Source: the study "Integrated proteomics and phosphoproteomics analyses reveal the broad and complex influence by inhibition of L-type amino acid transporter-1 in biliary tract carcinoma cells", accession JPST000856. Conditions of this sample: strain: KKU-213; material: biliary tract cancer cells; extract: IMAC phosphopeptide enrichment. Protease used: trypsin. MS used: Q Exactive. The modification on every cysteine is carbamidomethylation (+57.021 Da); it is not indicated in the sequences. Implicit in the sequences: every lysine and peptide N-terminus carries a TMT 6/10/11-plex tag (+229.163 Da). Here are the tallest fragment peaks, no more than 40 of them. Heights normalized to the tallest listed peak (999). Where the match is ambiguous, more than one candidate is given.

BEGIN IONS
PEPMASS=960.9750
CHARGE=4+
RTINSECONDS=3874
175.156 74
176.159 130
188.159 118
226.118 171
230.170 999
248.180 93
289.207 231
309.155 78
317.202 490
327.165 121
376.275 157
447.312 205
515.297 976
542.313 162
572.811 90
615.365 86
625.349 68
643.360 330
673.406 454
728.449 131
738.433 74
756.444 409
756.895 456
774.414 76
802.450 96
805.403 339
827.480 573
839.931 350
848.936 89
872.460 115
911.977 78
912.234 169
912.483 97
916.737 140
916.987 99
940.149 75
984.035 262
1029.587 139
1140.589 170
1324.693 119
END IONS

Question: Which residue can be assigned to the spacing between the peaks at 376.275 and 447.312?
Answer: The step is 71.037; alanine (A) has residue mass 71.037 and matches it.

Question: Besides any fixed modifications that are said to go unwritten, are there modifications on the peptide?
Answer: Yes. Mods: phosphorylation on T15 and phosphorylation on S17.

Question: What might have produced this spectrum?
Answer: {"SPQTLAPVGEDAMKT(+79.97)PS(+79.97)PAAEDAREPEAK": "confident"}

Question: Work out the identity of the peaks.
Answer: 376.275 y1+, 447.312 y2+, 673.406 y4+, 802.450 y5+, 1029.587 y7+, 515.297 y7++, 572.811 y8++, 756.895 y12++, 317.202 b1+, 542.313 b3+, 643.360 b4+, 756.444 b5+, 827.480 b6+, 1324.693 b11+, 839.931 y14-H3PO4++, 625.349 b4-H2O+, 738.433 b5-H2O+, 984.035 b15-H3PO4++, 289.207 a1+, 615.365 a4+, 728.449 a5+, 226.118 internal-PQ, 309.155 internal-PQT-H2O, 327.165 internal-PQT, 230.170 intact tag